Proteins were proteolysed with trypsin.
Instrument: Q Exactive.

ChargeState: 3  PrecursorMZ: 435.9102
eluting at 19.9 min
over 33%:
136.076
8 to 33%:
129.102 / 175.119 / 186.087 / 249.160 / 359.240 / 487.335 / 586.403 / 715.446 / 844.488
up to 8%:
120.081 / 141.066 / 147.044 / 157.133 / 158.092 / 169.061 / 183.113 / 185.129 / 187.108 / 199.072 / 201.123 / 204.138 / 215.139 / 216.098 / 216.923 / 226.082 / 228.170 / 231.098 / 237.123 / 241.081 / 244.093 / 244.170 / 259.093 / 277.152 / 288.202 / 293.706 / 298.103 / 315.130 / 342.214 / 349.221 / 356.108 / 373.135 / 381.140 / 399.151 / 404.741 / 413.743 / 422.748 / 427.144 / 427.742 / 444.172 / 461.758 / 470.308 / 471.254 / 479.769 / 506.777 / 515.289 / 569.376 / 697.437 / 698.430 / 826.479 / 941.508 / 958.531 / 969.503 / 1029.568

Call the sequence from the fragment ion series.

For precursor m/z 435.9102 and charge 3+: neutral mass 1304.709 Da.

y ladder, read from the C-terminal end, beginning with water plus a proton (19.018):
y1 175.119: +156.101 = R
y2 288.202: +113.083 = L/I
y3 359.240: +71.038 = A
y4 487.335: +128.095 = K
y5 586.403: +99.068 = V
y6 715.446: +129.043 = E
y7 844.488: +129.042 = E
y8 958.531: +114.043 = N
y9 1029.568: +71.037 = A
From: last y ion; to: whole peptide (MH+); difference: 276.15 = a gap, perhaps L/I + Y

Together the steps give <276.15>ANEEVKALR, with each open stretch written as its mass. L = Leu or Ile.

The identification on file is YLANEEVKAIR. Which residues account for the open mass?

276.15 = YL (calculated 276.147)
The peptide's calculated mass is 1304.709 Da.

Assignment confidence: 99%
Assigned peaks: 136.076: immonium Y; 157.133: int LA-CO; 158.092: y1-NH3; 175.119: y1; 185.129: int LA; 186.087: int AN; 216.098: int NE-CO; 226.082: int NE-H2O; 228.170: int VK; 231.098: int EE-CO; 241.081: int EE-H2O; 244.093: int NE; 244.170: y4++; 249.160: a2; 259.093: int EE; 277.152: b2; 288.202: y2; 293.706: y5++; 315.130: int ANE; 342.214: y3-NH3; 349.221: y6-H2O++; 359.240: y3; 373.135: int NEE; 413.743: y7-H2O++; 422.748: y7++; 444.172: int ANEE; 470.308: y4-NH3; 471.254: y8-NH3++; 479.769: y8++; 487.335: y4; 506.777: y9-NH3++; 515.289: y9++; 569.376: y5-NH3; 586.403: y5; 697.437: y6-H2O; 715.446: y6; 826.479: y7-H2O; 844.488: y7; 941.508: y8-NH3; 958.531: y8; 1029.568: y9